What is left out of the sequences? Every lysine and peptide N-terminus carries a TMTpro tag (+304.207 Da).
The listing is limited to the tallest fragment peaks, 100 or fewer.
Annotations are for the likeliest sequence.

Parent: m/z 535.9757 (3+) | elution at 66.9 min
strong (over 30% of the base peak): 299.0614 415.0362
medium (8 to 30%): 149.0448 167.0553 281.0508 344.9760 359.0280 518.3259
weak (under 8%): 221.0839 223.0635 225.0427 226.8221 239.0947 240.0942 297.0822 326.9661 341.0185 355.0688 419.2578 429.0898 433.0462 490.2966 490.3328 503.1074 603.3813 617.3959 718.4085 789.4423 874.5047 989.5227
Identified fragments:
y4 490.2966
y5 +I 603.3813
y6 +D 718.4085
y8 +GV 874.5047
y9 +D 989.5227
b1 +N 419.2578
b2 +V 518.3259
b3 +V 617.3959
b5 +DG 789.4423
a2 490.3328
Shortlist:
- NVVDGVDITTIR	probable
Modifications: only the fixed ones | Calculated monoisotopic mass: 1604.9058 Da | Intensity explained: 10% | Protein: Motility protein A (motA, Q6URI1) | Residues: 114-125 | Neutral mass: 1604.905 Da

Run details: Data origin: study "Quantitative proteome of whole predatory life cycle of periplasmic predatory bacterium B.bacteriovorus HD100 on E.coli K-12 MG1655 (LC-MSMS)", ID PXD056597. This sample is of Bdellovibrio bacteriovorus HD100 origin. Recorded for this sample: strain: HD100 and K-12 MG1655; material: cell pellet; genotype: wild type; medium: Ca/HEPES buffer. Peptides were generated by digestion with trypsin. MS/MS acquired on Orbitrap Fusion Lumos.